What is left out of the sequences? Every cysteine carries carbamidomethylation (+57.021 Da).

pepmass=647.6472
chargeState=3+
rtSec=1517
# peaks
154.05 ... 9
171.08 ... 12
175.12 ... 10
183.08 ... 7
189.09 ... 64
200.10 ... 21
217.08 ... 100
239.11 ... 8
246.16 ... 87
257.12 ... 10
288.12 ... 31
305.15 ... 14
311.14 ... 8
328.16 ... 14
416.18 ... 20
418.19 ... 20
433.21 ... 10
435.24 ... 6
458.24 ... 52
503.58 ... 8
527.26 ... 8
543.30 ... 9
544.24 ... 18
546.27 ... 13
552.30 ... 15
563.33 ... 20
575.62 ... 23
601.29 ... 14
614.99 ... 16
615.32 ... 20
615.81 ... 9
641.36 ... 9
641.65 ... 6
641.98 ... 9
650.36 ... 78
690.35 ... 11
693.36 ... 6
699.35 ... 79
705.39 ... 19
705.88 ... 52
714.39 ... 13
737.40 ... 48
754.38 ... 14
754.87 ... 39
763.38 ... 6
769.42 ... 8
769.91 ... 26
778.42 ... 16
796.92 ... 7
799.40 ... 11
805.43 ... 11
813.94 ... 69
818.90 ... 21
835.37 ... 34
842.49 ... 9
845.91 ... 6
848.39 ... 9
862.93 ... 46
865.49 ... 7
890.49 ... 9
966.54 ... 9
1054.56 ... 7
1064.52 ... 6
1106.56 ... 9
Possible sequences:
  SEAQQPVHTKPLS(ph)PDAR (99%)
Mods: phosphorylation on S13
Formula: C79H130N25O30P
Precursor error: +2.3 ppm
Explained intensity: 81%
Cleavages seen: 10 of 16
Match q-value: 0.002
Protein: LIM domain and actin binding 1 (Lima1, G3HX69)
Residues: 350-366
Organism: Cricetulus griseus
Neutral mass: 1939.920 Da
Stretches of unproven order: S1-E2, P6-V7, T9-K10, P11-S13, P14-D15
Identified fragments: 175.12 -> y1 | 246.16 -> y2 | 458.24 -> y4 | 835.37 -> y7 | 418.19 -> y7++ | 1064.52 -> y9 | 601.29 -> y10++ | 699.35 -> y12++ | 763.38 -> y13++ | 862.93 -> y15++ | 575.62 -> y15+++ | 217.08 -> b2 | 288.12 -> b3 | 416.18 -> b4 | 544.24 -> b5 | 1106.56 -> b10 | 848.39 -> b15++ | 527.26 -> y5-H3PO4 | 737.40 -> y7-H3PO4 | 865.49 -> y8-H3PO4 | 966.54 -> y9-H3PO4 | 552.30 -> y10-H3PO4++ | 650.36 -> y12-H3PO4++ | 690.35 -> y12-H2O++ | 714.39 -> y13-H3PO4++ | 754.38 -> y13-H2O++ | 754.87 -> y13-NH3++ | 778.42 -> y14-H3PO4++ | 818.90 -> y14-NH3++ | 813.94 -> y15-H3PO4++ | 693.36 -> b13-H3PO4++ | 799.40 -> b15-H3PO4++ | 189.09 -> a2 | 614.99 -> prec-H3PO4+++ | 641.65 -> prec-H2O+++ | 641.98 -> prec-NH3+++ | 200.10 -> internal AQ | 239.11 -> internal HT | 257.12 -> internal QQ | 328.16 -> internal AQQ | 435.24 -> internal PVHT | 563.33 -> internal PVHTK | 615.32 -> prec-H3PO4+++ iso1

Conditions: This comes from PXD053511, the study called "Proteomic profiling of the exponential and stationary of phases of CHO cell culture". The analysed material came from Cricetulus griseus. Experimental condition: strain: CHO-K1GS (non-antibody producing); material: cell pellet; medium: CD FortiCHO with 4 mM L-glutamine; treatment: cycloheximide before harvest; dose: 100 µg/ml for 5 min; time: 96 h (exponential phase). Peptides were generated by digestion with trypsin. Which instrument and fragmentation? Orbitrap Eclipse and HCD.